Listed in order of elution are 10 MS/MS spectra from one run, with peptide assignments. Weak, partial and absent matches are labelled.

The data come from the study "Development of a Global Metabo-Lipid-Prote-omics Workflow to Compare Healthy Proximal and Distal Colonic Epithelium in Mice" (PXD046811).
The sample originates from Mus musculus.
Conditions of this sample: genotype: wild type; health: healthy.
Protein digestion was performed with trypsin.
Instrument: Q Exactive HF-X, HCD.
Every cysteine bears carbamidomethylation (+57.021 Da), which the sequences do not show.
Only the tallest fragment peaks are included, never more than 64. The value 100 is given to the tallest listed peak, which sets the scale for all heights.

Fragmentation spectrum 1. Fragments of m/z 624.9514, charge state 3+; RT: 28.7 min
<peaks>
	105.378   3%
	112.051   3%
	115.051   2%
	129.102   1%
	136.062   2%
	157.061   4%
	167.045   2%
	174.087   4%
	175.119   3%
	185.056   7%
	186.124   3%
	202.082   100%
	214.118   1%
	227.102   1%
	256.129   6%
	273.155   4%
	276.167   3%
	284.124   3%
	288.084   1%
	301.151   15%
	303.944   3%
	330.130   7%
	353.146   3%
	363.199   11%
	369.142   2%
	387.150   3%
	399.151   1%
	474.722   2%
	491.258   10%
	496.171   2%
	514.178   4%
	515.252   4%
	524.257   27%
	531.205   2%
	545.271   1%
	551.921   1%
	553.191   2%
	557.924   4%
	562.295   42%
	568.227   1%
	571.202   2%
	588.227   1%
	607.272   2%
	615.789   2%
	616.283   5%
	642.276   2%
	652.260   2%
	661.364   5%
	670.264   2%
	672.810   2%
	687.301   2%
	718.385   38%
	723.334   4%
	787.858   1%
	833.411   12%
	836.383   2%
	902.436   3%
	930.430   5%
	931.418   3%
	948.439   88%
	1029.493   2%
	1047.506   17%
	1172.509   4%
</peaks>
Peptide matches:
#1 EAPETGEETQNEEPRR isolated at M+1	0.90
Modifications: none
Protein: Ephexin-1 (Ngef, Q8CHT1)
Measured neutral mass: 1871.832 Da (M+1 peak)
Annotated peaks:
| m/z | ion |
|---|---|
| 175.119 | y1 |
| 515.252 | y8²⁺ |
| 557.924 | y14³⁺ |
| 672.810 | y11²⁺ |
| 723.334 | y12²⁺ |
| 787.858 | y13²⁺ |
| 836.383 | y14²⁺ |

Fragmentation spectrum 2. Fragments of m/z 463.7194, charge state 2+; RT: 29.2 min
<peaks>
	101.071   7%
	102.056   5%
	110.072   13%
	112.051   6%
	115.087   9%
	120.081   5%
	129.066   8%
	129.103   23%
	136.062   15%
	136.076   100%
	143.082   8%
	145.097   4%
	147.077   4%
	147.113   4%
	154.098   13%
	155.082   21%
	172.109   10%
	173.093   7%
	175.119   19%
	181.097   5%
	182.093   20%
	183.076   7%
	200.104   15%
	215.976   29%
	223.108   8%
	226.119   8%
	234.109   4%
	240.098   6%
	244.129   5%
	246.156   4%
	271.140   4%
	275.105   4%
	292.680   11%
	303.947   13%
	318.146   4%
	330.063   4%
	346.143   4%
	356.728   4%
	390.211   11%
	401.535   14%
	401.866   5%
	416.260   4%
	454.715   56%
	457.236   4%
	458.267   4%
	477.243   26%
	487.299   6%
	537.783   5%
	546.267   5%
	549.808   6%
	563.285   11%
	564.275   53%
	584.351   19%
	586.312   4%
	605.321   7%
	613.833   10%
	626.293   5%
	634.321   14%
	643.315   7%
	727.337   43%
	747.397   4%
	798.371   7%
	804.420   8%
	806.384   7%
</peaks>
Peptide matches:
#1 QAYSSSQR	0.99
Modifications: none
Protein: Desmin (Des, P31001)
Measured neutral mass: 925.424 Da
Peptide ends: one end was not made by the enzyme
Annotated peaks:
| m/z | ion |
|---|---|
| 101.071 | a1 |
| 136.076 | imm. Y |
| 172.109 | a2 |
| 175.119 | y1 |
| 182.093 | b2-H2O |
| 183.076 | b2-NH3 |
| 200.104 | b2 |
| 346.143 | b3-NH3 |
| 390.211 | y3 |
| 454.715 | parent-H2O²⁺ |
| 477.243 | y4 |
| 546.267 | y5-H2O |
| 564.275 | y5 |
| 727.337 | y6 |
| 798.371 | y7 |

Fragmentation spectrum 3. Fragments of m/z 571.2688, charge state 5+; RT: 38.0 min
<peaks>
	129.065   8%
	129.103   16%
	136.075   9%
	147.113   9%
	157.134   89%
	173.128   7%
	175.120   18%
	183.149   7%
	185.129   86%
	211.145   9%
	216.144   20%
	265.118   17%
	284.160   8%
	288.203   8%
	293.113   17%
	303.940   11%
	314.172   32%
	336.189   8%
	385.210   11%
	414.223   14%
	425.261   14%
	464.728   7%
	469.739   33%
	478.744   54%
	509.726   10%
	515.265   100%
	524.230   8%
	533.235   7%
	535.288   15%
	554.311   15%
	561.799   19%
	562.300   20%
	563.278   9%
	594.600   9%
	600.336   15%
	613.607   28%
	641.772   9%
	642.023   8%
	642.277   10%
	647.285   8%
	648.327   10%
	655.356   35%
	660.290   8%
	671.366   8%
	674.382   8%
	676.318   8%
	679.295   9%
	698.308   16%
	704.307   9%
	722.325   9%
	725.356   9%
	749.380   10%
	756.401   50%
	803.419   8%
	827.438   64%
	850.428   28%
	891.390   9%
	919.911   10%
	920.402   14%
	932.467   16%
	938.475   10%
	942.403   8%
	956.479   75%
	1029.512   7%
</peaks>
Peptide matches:
#1 TSIVQAAAGGGTGGGSNN[Deamidated]GKTPVCHQCHK	0.75
#2 TSIVQAAAGGGTGGGSN[Deamidated]NGKTPVCHQCHK	0.10
The fragments leave the site open.
Protein: PDZ and LIM domain protein 7 (Pdlim7, Q3TJD7)
Measured neutral mass: 2851.308 Da
Annotated peaks for the leading candidate:
| m/z | ion |
|---|---|
| 129.103 | y1-H2O |
| 147.113 | y1 |
| 284.160 | b3-H2O |
| 533.235 | y8²⁺ |
| 594.600 | y16³⁺ |
| 600.336 | b6 |
| 613.607 | y17³⁺ |
| 647.285 | y18³⁺ |
| 671.366 | b7 |
| 676.318 | y11²⁺ |
| 704.307 | y21³⁺ |
| 891.390 | y16²⁺ |
| 919.911 | y17²⁺ |

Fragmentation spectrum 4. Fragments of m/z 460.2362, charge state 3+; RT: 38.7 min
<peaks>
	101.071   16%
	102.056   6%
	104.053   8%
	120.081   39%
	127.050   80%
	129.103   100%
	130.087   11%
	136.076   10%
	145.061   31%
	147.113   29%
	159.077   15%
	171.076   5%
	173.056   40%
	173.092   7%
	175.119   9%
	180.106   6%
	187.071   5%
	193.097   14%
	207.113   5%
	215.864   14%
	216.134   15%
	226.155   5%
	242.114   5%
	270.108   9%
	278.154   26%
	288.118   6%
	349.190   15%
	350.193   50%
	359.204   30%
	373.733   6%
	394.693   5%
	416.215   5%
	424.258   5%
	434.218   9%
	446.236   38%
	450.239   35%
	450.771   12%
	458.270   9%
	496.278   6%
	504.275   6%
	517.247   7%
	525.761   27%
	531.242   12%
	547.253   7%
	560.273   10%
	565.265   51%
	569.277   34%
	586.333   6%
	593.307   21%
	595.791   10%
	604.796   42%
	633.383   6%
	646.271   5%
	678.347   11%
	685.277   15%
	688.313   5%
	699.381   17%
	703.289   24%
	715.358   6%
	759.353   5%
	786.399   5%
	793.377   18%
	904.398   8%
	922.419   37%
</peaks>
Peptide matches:
#1 LKQTEN[Deamidated]AFSPSR	0.55
Measured neutral mass: 1377.687 Da
Annotated peaks:
| m/z | ion |
|---|---|
| 101.071 | imm. Q |
| 102.056 | imm. E |
| 120.081 | imm. F |
| 175.119 | y1 |
| 180.106 | y3²⁺ |
| 359.204 | y3 |
| 446.236 | y4 |
| 593.307 | y5 |
| 715.358 | b6 |
| 786.399 | b7 |

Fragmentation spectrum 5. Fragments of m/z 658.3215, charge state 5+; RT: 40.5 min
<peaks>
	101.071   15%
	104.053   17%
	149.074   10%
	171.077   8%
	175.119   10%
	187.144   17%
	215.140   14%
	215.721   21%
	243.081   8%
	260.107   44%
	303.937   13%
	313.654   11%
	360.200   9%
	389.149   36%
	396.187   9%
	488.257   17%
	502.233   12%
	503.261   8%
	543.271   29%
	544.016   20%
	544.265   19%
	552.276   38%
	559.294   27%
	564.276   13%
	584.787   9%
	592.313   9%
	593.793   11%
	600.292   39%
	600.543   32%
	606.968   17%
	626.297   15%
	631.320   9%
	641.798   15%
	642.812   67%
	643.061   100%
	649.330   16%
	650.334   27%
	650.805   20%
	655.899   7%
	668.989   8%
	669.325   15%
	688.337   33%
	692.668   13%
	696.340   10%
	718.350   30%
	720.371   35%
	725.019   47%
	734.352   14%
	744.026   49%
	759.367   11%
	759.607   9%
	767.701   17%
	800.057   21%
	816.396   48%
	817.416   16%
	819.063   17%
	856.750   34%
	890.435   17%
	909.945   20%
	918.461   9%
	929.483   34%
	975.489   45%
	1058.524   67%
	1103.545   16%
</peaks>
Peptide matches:
#1 VGPP[Oxidation]GPAGAP[Oxidation]GPAGPAGEP[Oxidation]GKEGP[Oxidation]PGLRGDP[Oxidation]GSHGR	0.20
#2 VGP[Oxidation]PGPAGAP[Oxidation]GPAGPAGEP[Oxidation]GKEGPP[Oxidation]GLRGDP[Oxidation]GSHGR	0.20
The fragments leave the site open.
Measured neutral mass: 3286.571 Da
Annotated peaks for the leading candidate:
| m/z | ion |
|---|---|
| 175.119 | y1 |
| 313.654 | y6²⁺ |
| 396.187 | int(P[Oxidation]GPAG) |
| 503.261 | b6-H2O |
| 592.313 | b7 |
| 606.968 | y18³⁺ |
| 626.297 | y6 |
| 631.320 | b8-H2O |
| 649.330 | b8 |
| 668.989 | y20³⁺ |
| 669.325 | y20³⁺+i |
| 692.668 | y21³⁺ |
| 696.340 | y14²⁺ |
| 720.371 | b9 |
| 725.019 | y22³⁺ |
| 744.026 | y23³⁺ |
| 767.701 | y24³⁺ |
| 800.057 | y25³⁺ |
| 816.396 | y16-NH3²⁺ |
| 819.063 | y26³⁺ |
| 856.750 | y27³⁺ |
| 890.435 | b11 |
| 909.945 | y18²⁺ |
| 1058.524 | b13 |

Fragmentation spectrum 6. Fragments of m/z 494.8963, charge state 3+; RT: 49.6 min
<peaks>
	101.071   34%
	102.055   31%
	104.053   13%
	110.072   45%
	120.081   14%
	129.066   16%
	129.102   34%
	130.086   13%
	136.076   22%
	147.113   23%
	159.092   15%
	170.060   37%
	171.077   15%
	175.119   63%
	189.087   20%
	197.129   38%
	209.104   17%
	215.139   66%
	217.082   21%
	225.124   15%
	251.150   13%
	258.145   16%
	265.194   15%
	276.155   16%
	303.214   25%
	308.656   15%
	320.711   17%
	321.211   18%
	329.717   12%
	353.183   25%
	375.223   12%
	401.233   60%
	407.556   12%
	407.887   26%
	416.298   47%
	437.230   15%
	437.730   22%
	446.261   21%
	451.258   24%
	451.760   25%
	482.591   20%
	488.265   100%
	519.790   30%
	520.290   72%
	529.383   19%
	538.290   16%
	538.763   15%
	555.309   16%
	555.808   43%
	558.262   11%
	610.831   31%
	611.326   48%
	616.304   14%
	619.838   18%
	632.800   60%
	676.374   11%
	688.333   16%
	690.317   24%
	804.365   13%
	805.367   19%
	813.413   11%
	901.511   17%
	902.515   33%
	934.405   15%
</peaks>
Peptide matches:
#1 WLHN[Ammonia-loss]EDQMAVEK	0.25
#2 WLHNEDQ[Ammonia-loss]MAVEK	0.10
The fragments leave the site open.
Measured neutral mass: 1481.667 Da
Annotated peaks for the leading candidate:
| m/z | ion |
|---|---|
| 101.071 | imm. Q |
| 102.055 | imm. E |
| 104.053 | imm. M |
| 110.072 | imm. H |
| 129.102 | y1-H2O |
| 130.086 | y1-NH3 |
| 147.113 | y1 |
| 159.092 | imm. W |
| 258.145 | y2-H2O |
| 276.155 | y2 |
| 353.183 | y6²⁺ |
| 375.223 | y3 |
| 437.230 | b3 |
| 446.261 | y4 |
| 688.333 | y6-NH3 |

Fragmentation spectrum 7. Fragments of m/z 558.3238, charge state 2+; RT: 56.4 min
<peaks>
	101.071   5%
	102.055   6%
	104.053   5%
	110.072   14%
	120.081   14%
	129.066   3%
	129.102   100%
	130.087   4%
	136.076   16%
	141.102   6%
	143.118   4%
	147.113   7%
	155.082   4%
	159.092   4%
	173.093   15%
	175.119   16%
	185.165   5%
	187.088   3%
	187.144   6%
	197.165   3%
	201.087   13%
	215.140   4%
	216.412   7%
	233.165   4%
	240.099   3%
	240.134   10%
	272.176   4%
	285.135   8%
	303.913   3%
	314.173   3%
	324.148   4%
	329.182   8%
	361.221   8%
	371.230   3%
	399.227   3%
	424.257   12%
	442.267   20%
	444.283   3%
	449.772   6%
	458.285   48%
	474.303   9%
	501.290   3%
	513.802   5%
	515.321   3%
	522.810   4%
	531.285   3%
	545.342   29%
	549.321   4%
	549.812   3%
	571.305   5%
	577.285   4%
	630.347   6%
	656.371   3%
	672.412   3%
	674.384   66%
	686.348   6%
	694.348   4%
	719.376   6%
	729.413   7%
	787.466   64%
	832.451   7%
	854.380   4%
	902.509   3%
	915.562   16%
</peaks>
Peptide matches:
#1 AEKLEALSVR	0.99
Modifications: none
Protein: Ran-specific GTPase-activating protein (Ranbp1, P34022)
Measured neutral mass: 1114.633 Da
Peptide ends: one end was not made by the enzyme
Annotated peaks:
| m/z | ion |
|---|---|
| 102.055 | imm. E |
| 173.093 | a2 |
| 175.119 | y1 |
| 201.087 | b2 |
| 314.173 | int(LEA) |
| 329.182 | b3 |
| 361.221 | y3 |
| 371.230 | int(EKL) |
| 424.257 | b4-H2O |
| 442.267 | b4 |
| 449.772 | y8-NH3²⁺ |
| 458.285 | y8²⁺ |
| 474.303 | y4 |
| 513.802 | y9-H2O²⁺ |
| 522.810 | y9²⁺ |
| 545.342 | y5 |
| 549.321 | parent-H2O²⁺ |
| 549.812 | parent-NH3²⁺ |
| 571.305 | b5 |
| 656.371 | y6-H2O |
| 674.384 | y6 |
| 787.466 | y7 |
| 915.562 | y8 |

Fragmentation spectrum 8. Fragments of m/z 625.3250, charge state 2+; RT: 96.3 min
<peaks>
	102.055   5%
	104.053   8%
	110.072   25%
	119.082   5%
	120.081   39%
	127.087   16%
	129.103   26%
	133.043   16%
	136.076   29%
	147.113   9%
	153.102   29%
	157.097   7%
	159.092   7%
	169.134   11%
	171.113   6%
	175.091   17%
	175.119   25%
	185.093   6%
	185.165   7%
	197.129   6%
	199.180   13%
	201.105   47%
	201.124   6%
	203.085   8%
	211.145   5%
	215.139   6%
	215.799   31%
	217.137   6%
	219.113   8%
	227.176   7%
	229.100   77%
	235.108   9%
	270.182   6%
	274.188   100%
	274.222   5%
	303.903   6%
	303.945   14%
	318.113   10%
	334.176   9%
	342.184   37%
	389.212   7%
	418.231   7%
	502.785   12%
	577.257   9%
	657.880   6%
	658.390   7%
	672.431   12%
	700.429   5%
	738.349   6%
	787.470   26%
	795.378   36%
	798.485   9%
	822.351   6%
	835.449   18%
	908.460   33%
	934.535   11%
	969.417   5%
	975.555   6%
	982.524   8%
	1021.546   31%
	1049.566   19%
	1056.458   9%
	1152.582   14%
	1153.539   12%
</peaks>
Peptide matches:
#1 PMILGYWN[Deamidated]VR	0.99
Modifications: deamidation on N8
Protein: Glutathione S-transferase Mu 1 (Gstm1, P10649)
Measured neutral mass: 1248.635 Da
Annotated peaks:
| m/z | ion |
|---|---|
| 104.053 | imm. M |
| 136.076 | imm. Y |
| 159.092 | imm. W |
| 171.113 | int(LG) |
| 175.119 | y1 |
| 199.180 | int(IL-CO) |
| 201.105 | a2 |
| 227.176 | int(IL) |
| 229.100 | b2 |
| 274.188 | y2 |
| 334.176 | int(LGY) |
| 342.184 | b3 |
| 389.212 | y3 |
| 738.349 | y5 |
| 795.378 | y6 |
| 908.460 | y7 |
| 1021.546 | y8 |
| 1152.582 | y9 |

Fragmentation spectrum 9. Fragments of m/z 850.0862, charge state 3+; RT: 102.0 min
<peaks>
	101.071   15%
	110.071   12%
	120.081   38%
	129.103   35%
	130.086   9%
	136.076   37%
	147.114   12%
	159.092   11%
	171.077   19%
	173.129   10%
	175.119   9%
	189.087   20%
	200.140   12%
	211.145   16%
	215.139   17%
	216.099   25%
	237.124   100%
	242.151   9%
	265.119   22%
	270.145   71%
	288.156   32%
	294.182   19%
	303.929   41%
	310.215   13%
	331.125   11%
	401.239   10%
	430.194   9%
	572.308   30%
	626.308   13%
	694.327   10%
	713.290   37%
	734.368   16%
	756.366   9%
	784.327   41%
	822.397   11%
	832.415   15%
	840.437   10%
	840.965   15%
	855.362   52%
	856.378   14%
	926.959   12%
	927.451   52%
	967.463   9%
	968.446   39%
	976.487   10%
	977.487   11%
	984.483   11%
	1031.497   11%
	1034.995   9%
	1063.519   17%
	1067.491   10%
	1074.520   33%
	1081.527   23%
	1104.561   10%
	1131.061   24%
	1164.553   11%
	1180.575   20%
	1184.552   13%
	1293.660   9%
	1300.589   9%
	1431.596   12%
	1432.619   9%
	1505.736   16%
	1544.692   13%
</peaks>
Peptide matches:
#1 STVLSLDW[Trp->Kynurenin]HPNNVLLAAGSCDFK	0.80
Measured neutral mass: 2547.237 Da
Annotated peaks:
| m/z | ion |
|---|---|
| 110.071 | imm. H |
| 120.081 | imm. F |
| 129.103 | y1-H2O |
| 130.086 | y1-NH3 |
| 147.114 | y1 |
| 159.092 | imm. W |
| 171.077 | b2-H2O |
| 189.087 | b2 |
| 216.099 | int(AGS) |
| 270.145 | b3-H2O |
| 288.156 | b3 |
| 294.182 | y2 |
| 401.239 | b4 |
| 713.290 | y6 |
| 734.368 | b13²⁺ |
| 784.327 | y7 |
| 855.362 | y8 |
| 968.446 | y9 |
| 1063.519 | y10-H2O |
| 1074.520 | y19²⁺ |
| 1081.527 | y10 |
| 1131.061 | y20²⁺ |
| 1180.575 | y21²⁺ |
| 1505.736 | y14 |

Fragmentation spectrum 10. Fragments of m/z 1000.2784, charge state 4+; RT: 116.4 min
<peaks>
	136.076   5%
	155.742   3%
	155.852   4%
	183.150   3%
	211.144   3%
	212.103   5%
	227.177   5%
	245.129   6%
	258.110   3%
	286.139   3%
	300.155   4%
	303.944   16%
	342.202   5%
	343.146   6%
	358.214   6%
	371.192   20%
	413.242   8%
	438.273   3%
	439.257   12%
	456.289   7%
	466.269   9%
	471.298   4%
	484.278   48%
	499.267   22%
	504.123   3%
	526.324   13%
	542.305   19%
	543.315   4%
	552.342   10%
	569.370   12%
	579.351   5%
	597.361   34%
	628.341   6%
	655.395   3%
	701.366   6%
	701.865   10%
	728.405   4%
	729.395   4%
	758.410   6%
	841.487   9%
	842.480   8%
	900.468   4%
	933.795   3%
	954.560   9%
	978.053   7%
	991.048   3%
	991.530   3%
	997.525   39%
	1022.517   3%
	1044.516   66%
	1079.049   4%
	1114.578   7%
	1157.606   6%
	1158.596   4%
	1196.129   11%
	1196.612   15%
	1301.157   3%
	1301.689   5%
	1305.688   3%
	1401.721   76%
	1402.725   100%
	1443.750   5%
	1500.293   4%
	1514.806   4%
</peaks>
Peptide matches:
#1 KPLRYEASTNELVNEELGIAYPIIDGIPNMIPQAAR isolated at M+2	0.90
Modifications: none
Protein: Protein preY, mitochondrial (Pyurf, Q9D1C3)
Measured neutral mass: 3997.084 Da (M+2 peak)
Annotated peaks:
| m/z | ion |
|---|---|
| 136.076 | imm. Y |
| 286.139 | int(IDG) |
| 300.155 | int(ELG) |
| 342.202 | int(ELV) |
| 343.146 | int(PNM) |
| 413.242 | int(ELGI) |
| 439.257 | int(PIID) |
| 499.267 | y9²⁺ |
| 542.305 | y5 |
| 655.395 | y6 |
| 701.865 | b12²⁺ |
| 900.468 | y8 |
| 997.525 | y9 |
| 1022.517 | b18²⁺ |
| 1079.049 | b19²⁺ |
| 1114.578 | b20²⁺ |
| 1196.129 | b21²⁺ |
| 1301.157 | b23²⁺ |
| 1402.725 | b12 |
| 1443.750 | b26²⁺ |
| 1500.293 | b27²⁺ |